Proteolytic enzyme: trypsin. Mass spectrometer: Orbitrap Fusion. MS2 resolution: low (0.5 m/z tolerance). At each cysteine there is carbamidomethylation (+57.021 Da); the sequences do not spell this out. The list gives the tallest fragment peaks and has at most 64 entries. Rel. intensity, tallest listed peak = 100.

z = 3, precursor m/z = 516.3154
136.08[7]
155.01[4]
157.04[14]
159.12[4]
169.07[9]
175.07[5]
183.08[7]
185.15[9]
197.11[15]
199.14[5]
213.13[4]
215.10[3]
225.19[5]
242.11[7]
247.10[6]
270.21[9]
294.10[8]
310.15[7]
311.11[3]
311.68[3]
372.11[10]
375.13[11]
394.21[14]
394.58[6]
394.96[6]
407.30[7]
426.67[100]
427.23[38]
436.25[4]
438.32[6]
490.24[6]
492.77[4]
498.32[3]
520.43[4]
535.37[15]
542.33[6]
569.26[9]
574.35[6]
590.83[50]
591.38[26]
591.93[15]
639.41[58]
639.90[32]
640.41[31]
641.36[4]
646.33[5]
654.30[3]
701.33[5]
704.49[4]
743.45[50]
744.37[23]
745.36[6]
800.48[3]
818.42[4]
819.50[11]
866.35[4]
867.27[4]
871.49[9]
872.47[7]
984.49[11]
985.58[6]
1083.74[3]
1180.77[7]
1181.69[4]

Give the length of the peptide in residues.
It has 15 residues.

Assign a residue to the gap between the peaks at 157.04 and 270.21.
The observed gap, 113.17, agrees with the residue mass of leucine or isoleucine (L/I), 113.08.

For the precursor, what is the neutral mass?
Taking the proton mass 1.00728 off the m/z and then multiplying by 3 gives 1545.924 Da.

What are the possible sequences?
GVLPPVLKPGVDISR
How sure: high

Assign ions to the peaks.
b2 = 157.04; y1 = 175.07; a3 = 242.11; b3 = 270.21; y7^2+ = 372.11; y3 = 375.13; y12^3+ = 426.67; y4 = 490.24; y9^2+ = 492.77; a6 = 535.37; y10^2+ = 542.33; y11^2+ = 590.83; y12^2+ = 639.41; y6 = 646.33; y7 = 743.45; y7 13C = 744.37; y8 = 871.49; y9 = 984.49; y9 13C = 985.58; y10 = 1083.74; y11 = 1180.77; y11 13C = 1181.69

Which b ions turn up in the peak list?
b2 and b3.

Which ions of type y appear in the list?
y1, y3, y4, y6, y7, y8, y9, y10, y11 and y12.

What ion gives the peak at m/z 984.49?
m/z 984.49 represents y9, namely the last 9 residues (LKPGVDISR), charge 1+.